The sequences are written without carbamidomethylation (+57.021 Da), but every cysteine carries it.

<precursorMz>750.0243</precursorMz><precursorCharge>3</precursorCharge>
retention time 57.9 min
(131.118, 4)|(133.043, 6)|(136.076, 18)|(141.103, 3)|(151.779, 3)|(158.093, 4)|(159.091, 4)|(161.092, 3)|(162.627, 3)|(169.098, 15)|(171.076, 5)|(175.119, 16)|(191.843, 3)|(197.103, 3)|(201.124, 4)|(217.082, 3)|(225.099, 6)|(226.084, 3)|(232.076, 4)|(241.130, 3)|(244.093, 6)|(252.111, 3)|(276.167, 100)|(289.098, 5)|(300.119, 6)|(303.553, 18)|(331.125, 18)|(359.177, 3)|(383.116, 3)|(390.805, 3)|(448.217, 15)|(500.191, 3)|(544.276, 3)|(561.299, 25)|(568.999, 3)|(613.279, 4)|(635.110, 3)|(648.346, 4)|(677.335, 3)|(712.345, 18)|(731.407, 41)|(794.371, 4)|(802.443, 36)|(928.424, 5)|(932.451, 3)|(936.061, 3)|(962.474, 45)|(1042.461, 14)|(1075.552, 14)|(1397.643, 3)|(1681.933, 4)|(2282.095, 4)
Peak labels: imm. C(cam) at 133.043 | y1-NH3 at 158.093 | y1 at 175.119 | int. SE at 217.082 | int. EN-H2O at 226.084 | int. CA at 232.076 | int. EN at 244.093 | int. HN at 252.111 | y2 at 276.167 | int. CAG at 289.098 | int. SEN at 331.125 | int. NML at 359.177 | y4 at 448.217 | b4 at 500.191 | y5-NH3 at 544.276 | y5 at 561.299 | b5 at 613.279 | b6-CH4SO at 648.346 | b6 at 712.345 | y7 at 731.407 | y8 at 802.443 | b8 at 928.424 | y9 at 962.474 | b9 at 1042.461 | y10 at 1075.552
Possible identities:
- TM(+15.99)HNLVSENMLCAGILGDTR (confidence 98%)
Chemical formula: C91H154N28O32S3 | Error: +2.9 ppm | Bond coverage: 13 of 19 | Species: Equus caballus | Precursor neutral mass: 2247.051 Da

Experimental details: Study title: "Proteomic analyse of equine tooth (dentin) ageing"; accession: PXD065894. Sample species: Equus caballus. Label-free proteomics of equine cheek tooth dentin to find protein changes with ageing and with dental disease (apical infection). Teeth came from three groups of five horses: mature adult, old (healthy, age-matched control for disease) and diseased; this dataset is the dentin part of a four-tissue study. The sample: material: dentin. Peptides were produced with trypsin as the protease. Run on Q Exactive HF.